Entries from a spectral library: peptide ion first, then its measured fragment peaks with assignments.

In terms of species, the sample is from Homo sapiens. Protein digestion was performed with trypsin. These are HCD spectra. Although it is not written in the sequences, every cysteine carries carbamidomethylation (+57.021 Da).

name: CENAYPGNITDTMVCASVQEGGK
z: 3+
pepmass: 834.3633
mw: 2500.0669
peaks:
  - mz: 133.043
    intensity: 0.29
    assignment: "a1"
  - mz: 136.075
    intensity: 0.12
    assignment: "Imm-Y"
  - mz: 147.112
    intensity: 0.10
    assignment: "y1"
  - mz: 194.114
    intensity: 0.44
  - mz: 217.081
    intensity: 0.10
    assignment: "int(TD)"
  - mz: 232.074
    intensity: 0.10
    assignment: "int(CA)"
  - mz: 261.155
    intensity: 0.25
    assignment: "y3"
  - mz: 262.084
    intensity: 0.12
    assignment: "a2"
  - mz: 269.123
    intensity: 0.31
    assignment: "int(PGN)"
  - mz: 290.079
    intensity: 0.28
    assignment: "b2"
  - mz: 300.117
    intensity: 0.23
  - mz: 307.114
    intensity: 0.12
  - mz: 382.207
    intensity: 0.18
    assignment: "int(PGNI)"
  - mz: 390.197
    intensity: 0.27
    assignment: "y4"
  - mz: 404.122
    intensity: 0.29
    assignment: "b3"
  - mz: 465.244
    intensity: 0.10
  - mz: 468.215
    intensity: 0.15
    assignment: "y9++"
  - mz: 475.159
    intensity: 0.44
    assignment: "b4"
  - mz: 483.255
    intensity: 0.13
    assignment: "int(PGNIT)"
  - mz: 501.229
    intensity: 0.15
    assignment: "y5-NH3"
  - mz: 510.716
    intensity: 0.10
  - mz: 518.255
    intensity: 0.27
    assignment: "y5"
  - mz: 593.200
    intensity: 0.09
  - mz: 598.281
    intensity: 0.24
    assignment: "int(PGNITD)"
  - mz: 610.226
    intensity: 0.24
    assignment: "a5"
  - mz: 617.323
    intensity: 0.21
    assignment: "y6"
  - mz: 638.222
    intensity: 0.55
    assignment: "b5"
  - mz: 681.317
    intensity: 0.17
  - mz: 699.328
    intensity: 0.18
  - mz: 704.355
    intensity: 0.51
    assignment: "y7"
  - mz: 775.391
    intensity: 0.51
    assignment: "y8"
  - mz: 906.338
    intensity: 0.19
    assignment: "b8"
  - mz: 935.422
    intensity: 1.00
    assignment: "y9"
  - mz: 1002.394
    intensity: 0.12
    assignment: "b9-NH3"
  - mz: 1019.423
    intensity: 0.14
    assignment: "b9"
  - mz: 1034.490
    intensity: 0.62
    assignment: "y10"
  - mz: 1165.528
    intensity: 0.12
    assignment: "y11"
  - mz: 1381.599
    intensity: 0.10
    assignment: "y13"
  - mz: 1382.609
    intensity: 0.15
    assignment: "y13 isotope"
  - mz: 1482.650
    intensity: 0.16
    assignment: "y14"
Match confidence: firm

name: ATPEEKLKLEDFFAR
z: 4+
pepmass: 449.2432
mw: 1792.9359
peaks:
  - mz: 100.076
    intensity: 0.57
  - mz: 102.055
    intensity: 0.08
    assignment: "Imm-E"
  - mz: 110.060
    intensity: 0.25
  - mz: 120.081
    intensity: 0.79
    assignment: "Imm-F"
  - mz: 127.087
    intensity: 0.22
  - mz: 129.102
    intensity: 1.00
  - mz: 136.076
    intensity: 0.13
  - mz: 145.097
    intensity: 0.67
    assignment: "a2"
  - mz: 173.092
    intensity: 0.43
    assignment: "b2"
  - mz: 175.119
    intensity: 0.43
    assignment: "y1"
  - mz: 181.097
    intensity: 0.15
    assignment: "int(TP-H2O)"
  - mz: 199.107
    intensity: 0.52
    assignment: "int(TP)"
  - mz: 209.092
    intensity: 0.09
    assignment: "int(PE-H2O)"
  - mz: 227.102
    intensity: 0.34
    assignment: "int(PE)"
  - mz: 229.130
    intensity: 0.10
    assignment: "y2-NH3"
  - mz: 240.134
    intensity: 0.27
  - mz: 242.186
    intensity: 0.09
    assignment: "int(KL)"
  - mz: 246.156
    intensity: 0.35
    assignment: "y2"
  - mz: 353.217
    intensity: 0.08
    assignment: "int(EKL-H2O)"
  - mz: 356.145
    intensity: 0.11
    assignment: "int(PEE)"
  - mz: 361.026
    intensity: 0.11
  - mz: 362.026
    intensity: 0.19
  - mz: 363.024
    intensity: 0.10
  - mz: 371.230
    intensity: 0.13
    assignment: "int(EKL)"
  - mz: 393.224
    intensity: 0.44
    assignment: "y3"
  - mz: 482.261
    intensity: 0.14
  - mz: 499.738
    intensity: 0.08
  - mz: 500.275
    intensity: 0.12
  - mz: 540.293
    intensity: 0.61
    assignment: "y4"
  - mz: 579.314
    intensity: 0.08
  - mz: 597.322
    intensity: 0.09
    assignment: "int(PEEKL)"
  - mz: 655.319
    intensity: 0.46
    assignment: "y5"
  - mz: 698.386
    intensity: 0.09
    assignment: "y11++"
  - mz: 723.437
    intensity: 0.09
  - mz: 762.905
    intensity: 0.10
    assignment: "y12++"
  - mz: 763.409
    intensity: 0.12
    assignment: "y12++ isotope"
  - mz: 784.361
    intensity: 0.54
    assignment: "y6"
  - mz: 897.446
    intensity: 0.63
    assignment: "y7"
  - mz: 1025.542
    intensity: 0.36
    assignment: "y8"
  - mz: 1138.629
    intensity: 0.18
    assignment: "y9"
Match confidence: firm

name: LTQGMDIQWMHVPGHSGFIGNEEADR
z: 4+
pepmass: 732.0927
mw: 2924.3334
peaks:
  - mz: 101.072
    intensity: 0.42
    assignment: "Imm-Q"
  - mz: 110.072
    intensity: 0.28
    assignment: "Imm-H"
  - mz: 119.082
    intensity: 0.15
  - mz: 120.081
    intensity: 0.24
    assignment: "Imm-F"
  - mz: 142.123
    intensity: 0.24
  - mz: 152.107
    intensity: 0.13
  - mz: 175.119
    intensity: 0.25
    assignment: "y1"
  - mz: 187.144
    intensity: 0.70
    assignment: "a2"
  - mz: 197.129
    intensity: 0.23
    assignment: "b2-H2O"
  - mz: 211.882
    intensity: 0.20
  - mz: 215.139
    intensity: 0.49
    assignment: "b2"
  - mz: 230.114
    intensity: 0.16
    assignment: "int(TQ)"
  - mz: 240.098
    intensity: 0.16
  - mz: 325.187
    intensity: 0.17
    assignment: "b3-H2O"
  - mz: 415.129
    intensity: 0.14
  - mz: 674.056
    intensity: 0.21
  - mz: 674.307
    intensity: 0.23
  - mz: 674.557
    intensity: 0.27
  - mz: 717.327
    intensity: 0.16
  - mz: 743.340
    intensity: 0.72
    assignment: "y14++"
  - mz: 751.353
    intensity: 0.32
  - mz: 790.334
    intensity: 0.64
    assignment: "y7"
  - mz: 792.874
    intensity: 0.22
    assignment: "y15++"
  - mz: 799.037
    intensity: 0.17
    assignment: "y21+++"
  - mz: 799.370
    intensity: 0.29
    assignment: "y21+++ isotope"
  - mz: 843.050
    intensity: 0.18
  - mz: 861.405
    intensity: 0.15
    assignment: "y16++"
  - mz: 861.723
    intensity: 0.50
    assignment: "y23+++"
  - mz: 861.906
    intensity: 0.20
    assignment: "y16++ isotope"
  - mz: 862.057
    intensity: 1.00
    assignment: "y23+++ isotope"
  - mz: 898.404
    intensity: 0.18
  - mz: 898.736
    intensity: 0.72
  - mz: 903.419
    intensity: 0.24
    assignment: "y8"
  - mz: 926.924
    intensity: 0.20
    assignment: "y17++"
  - mz: 938.760
    intensity: 0.17
  - mz: 1019.964
    intensity: 0.22
    assignment: "y18++"
  - mz: 1020.465
    intensity: 0.34
    assignment: "y18++ isotope"
  - mz: 1107.510
    intensity: 0.19
    assignment: "y10"
  - mz: 1194.542
    intensity: 0.20
    assignment: "y11"
  - mz: 1485.676
    intensity: 0.20
    assignment: "y14"
Match confidence: firm